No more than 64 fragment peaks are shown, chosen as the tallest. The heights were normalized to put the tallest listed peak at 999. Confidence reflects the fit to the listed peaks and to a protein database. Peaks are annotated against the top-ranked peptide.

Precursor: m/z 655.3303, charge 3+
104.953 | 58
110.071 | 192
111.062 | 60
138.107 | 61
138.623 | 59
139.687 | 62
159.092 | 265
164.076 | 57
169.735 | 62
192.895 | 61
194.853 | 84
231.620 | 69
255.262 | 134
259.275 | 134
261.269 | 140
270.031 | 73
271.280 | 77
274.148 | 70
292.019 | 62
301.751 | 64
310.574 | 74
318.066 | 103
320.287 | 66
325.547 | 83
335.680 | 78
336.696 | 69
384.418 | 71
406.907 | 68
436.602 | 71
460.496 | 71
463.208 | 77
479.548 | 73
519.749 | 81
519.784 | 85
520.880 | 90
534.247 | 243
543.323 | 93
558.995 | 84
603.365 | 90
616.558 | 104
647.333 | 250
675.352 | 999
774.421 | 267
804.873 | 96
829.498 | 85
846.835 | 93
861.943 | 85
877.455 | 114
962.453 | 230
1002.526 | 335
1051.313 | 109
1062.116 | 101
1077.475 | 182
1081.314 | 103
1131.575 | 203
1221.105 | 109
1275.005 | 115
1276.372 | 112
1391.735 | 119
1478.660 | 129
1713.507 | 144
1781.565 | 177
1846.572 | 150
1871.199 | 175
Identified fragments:
mz,ion
463.208,y3 +C(cam)QR
534.247,y4 +A
647.333,y5 +L
962.453,y7 +EW
1077.475,y8 +D
675.352,b4
774.421,b5 +V
1002.526,b7 +LD
1131.575,b8 +E
159.092,Imm-W
Putative IDs:
1. (tmt)-TTQDVLDEWLAC(cam)QR - near certain
Monoisotopic mass: 1962.9672 Da
Mass error: +0.9 ppm
Matched intensity: 38%
Backbone bonds with an ion: 8 of 13

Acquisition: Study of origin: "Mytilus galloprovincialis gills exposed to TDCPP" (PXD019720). The sample is from Mytilus galloprovincialis. Recorded for this sample: run type: fraction series; material: gills; mixed conditions: control, solvent control (acetone) and TDCPP 10 µg/L at 7 and 28 days; extract: high pH reversed-phase peptide fraction; fraction: fraction 4. Digestion enzyme: trypsin. Mass spectrometer: LTQ Orbitrap Elite.